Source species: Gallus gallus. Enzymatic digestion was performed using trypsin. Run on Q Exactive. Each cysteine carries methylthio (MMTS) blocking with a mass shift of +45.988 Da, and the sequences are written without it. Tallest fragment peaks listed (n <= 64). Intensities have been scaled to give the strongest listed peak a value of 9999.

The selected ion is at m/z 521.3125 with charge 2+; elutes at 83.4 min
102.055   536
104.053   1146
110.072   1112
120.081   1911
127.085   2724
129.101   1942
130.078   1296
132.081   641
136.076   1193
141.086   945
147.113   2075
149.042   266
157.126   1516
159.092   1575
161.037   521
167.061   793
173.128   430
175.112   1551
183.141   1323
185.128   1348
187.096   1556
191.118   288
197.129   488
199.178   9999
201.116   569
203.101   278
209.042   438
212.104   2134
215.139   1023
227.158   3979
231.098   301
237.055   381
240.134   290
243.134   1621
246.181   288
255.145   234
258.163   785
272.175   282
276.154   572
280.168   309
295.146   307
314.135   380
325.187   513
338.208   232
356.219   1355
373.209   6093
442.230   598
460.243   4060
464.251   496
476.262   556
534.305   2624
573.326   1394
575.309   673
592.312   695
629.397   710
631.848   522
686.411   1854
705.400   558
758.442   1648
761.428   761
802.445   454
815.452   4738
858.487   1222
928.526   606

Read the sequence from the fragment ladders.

Since the precursor at m/z 521.3125 has charge 2+, its neutral mass is 1040.610 Da.

y series, read from the C-terminus, starting from water plus a proton (19.018):
y1 147.113: +128.095 = K
y2 276.154: +129.041 = E
y3 373.209: +97.055 = P
y4 460.243: +87.034 = S
y5 573.326: +113.083 = L/I
y6 686.411: +113.085 = L/I
y7 815.452: +129.041 = E
Final y -> MH+: 226.17 = perhaps L/I + L/I

Together the steps give [226.17]ELLSPEK, with each open stretch written as its mass. L stands for leucine or isoleucine, which have the same mass.

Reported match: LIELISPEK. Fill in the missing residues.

The gap of 226.17 is LI, calculated 226.168.
Peptide mass: 1040.612 Da (calculated).

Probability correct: 99%
Explained peaks: 102.055 = immonium E | 129.101 = y1-H2O+ | 147.113 = y1+ | 199.178 = a2+ | 215.139 = int. IE-CO | 243.134 = int. IE | 276.154 = y2+ | 314.135 = int. SPE | 338.208 = b3-H2O+ | 356.219 = b3+ | 373.209 = y3+ | 442.230 = y4-H2O+ | 460.243 = y4+ | 573.326 = y5+ | 686.411 = y6+ | 815.452 = y7+